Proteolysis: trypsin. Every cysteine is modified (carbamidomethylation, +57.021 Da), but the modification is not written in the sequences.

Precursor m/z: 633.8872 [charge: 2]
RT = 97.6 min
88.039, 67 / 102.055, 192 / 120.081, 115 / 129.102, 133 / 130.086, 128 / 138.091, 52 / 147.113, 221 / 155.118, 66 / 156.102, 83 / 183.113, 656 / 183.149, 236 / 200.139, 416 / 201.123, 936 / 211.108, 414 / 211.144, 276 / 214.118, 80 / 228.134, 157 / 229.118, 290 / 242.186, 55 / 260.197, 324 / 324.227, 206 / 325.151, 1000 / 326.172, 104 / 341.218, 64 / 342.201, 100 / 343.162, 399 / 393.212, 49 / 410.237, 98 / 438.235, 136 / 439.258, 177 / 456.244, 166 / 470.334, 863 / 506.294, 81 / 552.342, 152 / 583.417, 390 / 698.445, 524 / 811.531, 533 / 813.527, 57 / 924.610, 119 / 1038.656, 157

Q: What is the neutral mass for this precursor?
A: Result 1265.760 Da; calc: (m/z − 1.00728) × 2.

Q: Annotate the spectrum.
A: y1 147.113 | y2 260.197 | y4 470.334 | y5 583.417 | y6 698.445 | y7 811.531 | y8 924.610 | y9 1038.656 | b2 229.118 | b3 343.162 | b4 456.244 | y1-H2O 129.102 | y1-NH3 130.086 | y2-H2O 242.186 | b2-H2O 211.108 | b3-H2O 325.151 | b4-H2O 438.235 | a1 102.055 | a2 201.123 | int LP-CO 183.149 | int NL-CO 200.139 | int LP 211.144 | int VN 214.118 | int NL 228.134 | int LPI 324.227 | int DLP 326.172 | int NLL 341.218 | int LLD 342.201 | int LDLP 439.258 | imm D 88.039

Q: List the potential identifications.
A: EVNLLDLPILK (0.99)

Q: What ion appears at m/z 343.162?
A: The peak at m/z 343.162 is assigned to b3, which represents the first 3 residues (EVN), charge 1+.

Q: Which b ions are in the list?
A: b2, b3 and b4.

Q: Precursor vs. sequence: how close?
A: That is an error of +0.3 ppm, since the calculated m/z is 633.8870.

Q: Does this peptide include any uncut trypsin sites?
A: No, none.